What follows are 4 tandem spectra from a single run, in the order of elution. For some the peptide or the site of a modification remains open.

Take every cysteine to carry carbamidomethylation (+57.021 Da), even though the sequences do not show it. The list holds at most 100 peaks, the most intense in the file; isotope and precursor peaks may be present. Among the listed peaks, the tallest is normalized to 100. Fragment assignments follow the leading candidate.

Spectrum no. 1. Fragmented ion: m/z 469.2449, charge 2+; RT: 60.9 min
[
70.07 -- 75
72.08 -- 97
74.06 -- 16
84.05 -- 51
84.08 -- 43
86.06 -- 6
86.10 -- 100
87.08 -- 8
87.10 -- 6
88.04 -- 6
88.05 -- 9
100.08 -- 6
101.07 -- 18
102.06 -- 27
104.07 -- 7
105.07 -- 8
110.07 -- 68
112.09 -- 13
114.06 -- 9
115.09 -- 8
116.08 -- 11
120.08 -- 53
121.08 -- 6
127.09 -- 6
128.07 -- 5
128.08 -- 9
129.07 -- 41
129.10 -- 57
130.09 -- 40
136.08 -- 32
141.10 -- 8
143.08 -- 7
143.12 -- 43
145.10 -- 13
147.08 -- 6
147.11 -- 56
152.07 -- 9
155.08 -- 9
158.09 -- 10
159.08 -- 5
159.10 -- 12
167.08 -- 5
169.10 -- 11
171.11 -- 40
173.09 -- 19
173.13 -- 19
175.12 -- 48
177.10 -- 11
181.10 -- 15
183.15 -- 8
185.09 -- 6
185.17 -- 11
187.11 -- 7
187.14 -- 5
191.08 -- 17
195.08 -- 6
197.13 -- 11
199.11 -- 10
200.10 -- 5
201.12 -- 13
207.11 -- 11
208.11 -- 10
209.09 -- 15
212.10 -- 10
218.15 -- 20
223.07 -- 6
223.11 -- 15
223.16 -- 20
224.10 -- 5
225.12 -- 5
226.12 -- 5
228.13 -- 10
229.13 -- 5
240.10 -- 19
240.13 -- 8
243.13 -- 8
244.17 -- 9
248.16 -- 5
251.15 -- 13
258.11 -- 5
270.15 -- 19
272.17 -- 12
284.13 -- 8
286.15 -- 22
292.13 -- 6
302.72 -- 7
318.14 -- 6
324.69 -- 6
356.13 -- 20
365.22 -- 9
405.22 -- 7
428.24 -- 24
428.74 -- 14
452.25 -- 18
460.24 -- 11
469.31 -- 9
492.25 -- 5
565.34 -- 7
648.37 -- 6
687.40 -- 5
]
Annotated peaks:
y1 147.11
y2 218.15
y3 365.22
y4 452.25
y5 565.34
y7^2 405.22
b2 226.12
y1-18 129.10
y1-17 130.09
y2-17 201.12
y6-64 648.37
b2-18 208.11
b2-17 209.09
b3-17 356.13
a1 101.07
p-18^2 460.24
imm P 70.07
imm Q-17 84.05
imm K-17 84.08
imm L/I 86.10
imm F 120.08
imm L/I M+1 87.10
imm F M+1 121.08
Ranking:
#1 QPM[Oxidation]LSFAK (firm)

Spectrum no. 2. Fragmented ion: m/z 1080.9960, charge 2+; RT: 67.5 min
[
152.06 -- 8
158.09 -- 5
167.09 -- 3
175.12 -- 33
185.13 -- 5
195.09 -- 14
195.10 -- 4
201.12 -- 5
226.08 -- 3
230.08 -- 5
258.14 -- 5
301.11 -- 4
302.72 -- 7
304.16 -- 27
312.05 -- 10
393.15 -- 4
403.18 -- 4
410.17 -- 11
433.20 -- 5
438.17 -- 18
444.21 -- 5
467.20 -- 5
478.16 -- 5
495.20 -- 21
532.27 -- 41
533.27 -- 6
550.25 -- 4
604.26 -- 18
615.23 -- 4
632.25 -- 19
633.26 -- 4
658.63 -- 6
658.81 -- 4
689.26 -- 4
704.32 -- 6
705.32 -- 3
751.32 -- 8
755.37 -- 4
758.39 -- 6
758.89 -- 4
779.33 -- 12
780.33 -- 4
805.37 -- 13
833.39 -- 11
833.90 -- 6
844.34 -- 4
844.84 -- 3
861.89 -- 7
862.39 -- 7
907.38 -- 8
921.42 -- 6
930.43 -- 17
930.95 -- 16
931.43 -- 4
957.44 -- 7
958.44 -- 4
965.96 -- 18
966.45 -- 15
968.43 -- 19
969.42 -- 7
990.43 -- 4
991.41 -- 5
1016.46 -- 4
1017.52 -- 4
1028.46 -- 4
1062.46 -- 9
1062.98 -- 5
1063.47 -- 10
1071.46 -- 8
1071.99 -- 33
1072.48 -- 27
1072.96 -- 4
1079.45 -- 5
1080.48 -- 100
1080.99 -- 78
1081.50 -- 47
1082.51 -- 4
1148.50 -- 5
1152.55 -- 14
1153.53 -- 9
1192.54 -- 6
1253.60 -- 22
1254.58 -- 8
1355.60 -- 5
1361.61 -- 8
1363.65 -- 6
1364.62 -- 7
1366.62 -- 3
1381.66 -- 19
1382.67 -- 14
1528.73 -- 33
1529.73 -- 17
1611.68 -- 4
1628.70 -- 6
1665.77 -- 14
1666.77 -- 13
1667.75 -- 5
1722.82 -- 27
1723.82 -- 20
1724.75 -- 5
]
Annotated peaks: no ion series assigned
Ranking: unknown

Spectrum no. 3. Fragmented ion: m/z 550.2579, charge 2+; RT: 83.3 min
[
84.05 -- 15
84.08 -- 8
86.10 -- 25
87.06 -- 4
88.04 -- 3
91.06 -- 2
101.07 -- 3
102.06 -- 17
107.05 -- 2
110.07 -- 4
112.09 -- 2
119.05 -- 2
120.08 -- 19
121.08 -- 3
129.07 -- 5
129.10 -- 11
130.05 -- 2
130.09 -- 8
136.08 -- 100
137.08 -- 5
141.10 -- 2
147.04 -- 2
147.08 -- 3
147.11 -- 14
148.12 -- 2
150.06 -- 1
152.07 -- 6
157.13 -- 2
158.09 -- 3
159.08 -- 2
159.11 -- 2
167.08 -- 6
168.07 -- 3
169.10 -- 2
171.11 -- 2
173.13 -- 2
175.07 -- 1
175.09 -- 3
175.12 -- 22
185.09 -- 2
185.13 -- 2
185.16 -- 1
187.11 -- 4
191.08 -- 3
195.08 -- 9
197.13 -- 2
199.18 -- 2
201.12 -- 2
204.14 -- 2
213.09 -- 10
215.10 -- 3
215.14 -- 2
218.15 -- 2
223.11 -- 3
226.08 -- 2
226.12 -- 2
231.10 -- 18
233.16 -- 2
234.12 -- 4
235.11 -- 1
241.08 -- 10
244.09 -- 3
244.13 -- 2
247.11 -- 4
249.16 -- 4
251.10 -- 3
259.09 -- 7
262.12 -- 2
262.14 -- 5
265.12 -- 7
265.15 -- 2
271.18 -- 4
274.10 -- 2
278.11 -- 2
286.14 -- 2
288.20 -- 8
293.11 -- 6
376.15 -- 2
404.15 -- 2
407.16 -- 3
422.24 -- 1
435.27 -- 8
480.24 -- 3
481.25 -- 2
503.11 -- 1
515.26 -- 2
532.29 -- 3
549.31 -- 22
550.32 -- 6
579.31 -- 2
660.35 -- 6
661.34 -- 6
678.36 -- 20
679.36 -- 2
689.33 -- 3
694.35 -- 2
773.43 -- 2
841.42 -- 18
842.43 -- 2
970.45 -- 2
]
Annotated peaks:
y1 175.12
y2 288.20
y3 435.27
y5 678.36
y6 841.42
b2 259.09
y1-17 158.09
y2-17 271.18
y4-17 532.29
y5-18 660.35
y5-17 661.34
b2-18 241.08
b3-18 404.15
a1 102.06
a2 231.10
int. EN-18 226.08
int. EN 244.09
int. EY-28 265.12
int. EY 293.11
imm E-18 84.05
imm L/I 86.10
imm N 87.06
imm R-17 112.09
imm F 120.08
imm Y 136.08
imm F M+1 121.08
imm Y M+1 137.08
y5 M+1 679.36
y6 M+1 842.43
Ranking:
#1 EEYENFLR (good)

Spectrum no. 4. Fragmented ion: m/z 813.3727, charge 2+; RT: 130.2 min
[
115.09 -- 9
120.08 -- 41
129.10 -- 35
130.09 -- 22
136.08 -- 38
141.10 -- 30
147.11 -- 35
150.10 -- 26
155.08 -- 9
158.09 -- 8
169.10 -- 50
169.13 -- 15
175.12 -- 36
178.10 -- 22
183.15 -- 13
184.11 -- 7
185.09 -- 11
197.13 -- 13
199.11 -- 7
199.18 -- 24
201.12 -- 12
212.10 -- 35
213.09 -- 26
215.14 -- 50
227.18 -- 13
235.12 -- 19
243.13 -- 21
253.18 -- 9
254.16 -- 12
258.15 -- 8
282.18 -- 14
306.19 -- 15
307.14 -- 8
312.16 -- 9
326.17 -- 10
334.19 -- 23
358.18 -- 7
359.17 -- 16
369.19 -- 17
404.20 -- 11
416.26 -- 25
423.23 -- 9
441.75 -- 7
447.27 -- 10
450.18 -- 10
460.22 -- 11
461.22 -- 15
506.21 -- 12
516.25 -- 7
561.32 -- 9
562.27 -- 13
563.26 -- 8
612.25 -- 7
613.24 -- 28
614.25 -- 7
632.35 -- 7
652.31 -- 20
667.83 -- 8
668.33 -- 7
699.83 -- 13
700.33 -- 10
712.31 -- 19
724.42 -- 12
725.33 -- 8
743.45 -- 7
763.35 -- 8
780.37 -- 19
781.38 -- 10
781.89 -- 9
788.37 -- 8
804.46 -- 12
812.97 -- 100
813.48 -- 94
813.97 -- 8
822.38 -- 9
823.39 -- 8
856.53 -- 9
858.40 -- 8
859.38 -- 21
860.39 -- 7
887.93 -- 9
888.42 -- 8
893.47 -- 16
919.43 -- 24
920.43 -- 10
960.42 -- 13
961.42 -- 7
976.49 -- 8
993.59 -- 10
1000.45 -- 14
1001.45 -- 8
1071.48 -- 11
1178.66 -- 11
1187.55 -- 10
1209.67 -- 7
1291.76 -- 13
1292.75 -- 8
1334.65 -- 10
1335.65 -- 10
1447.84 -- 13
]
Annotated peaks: no ion series assigned
Ranking: none found

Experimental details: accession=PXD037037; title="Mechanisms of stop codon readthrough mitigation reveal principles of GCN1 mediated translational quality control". Organisms in this study: Caenorhabditis elegans and Homo sapiens. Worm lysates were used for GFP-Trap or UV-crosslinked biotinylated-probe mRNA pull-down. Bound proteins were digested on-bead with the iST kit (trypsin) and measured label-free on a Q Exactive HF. The proteins had been digested by trypsin. Note that the data were acquired on Q Exactive HF with HCD fragmentation.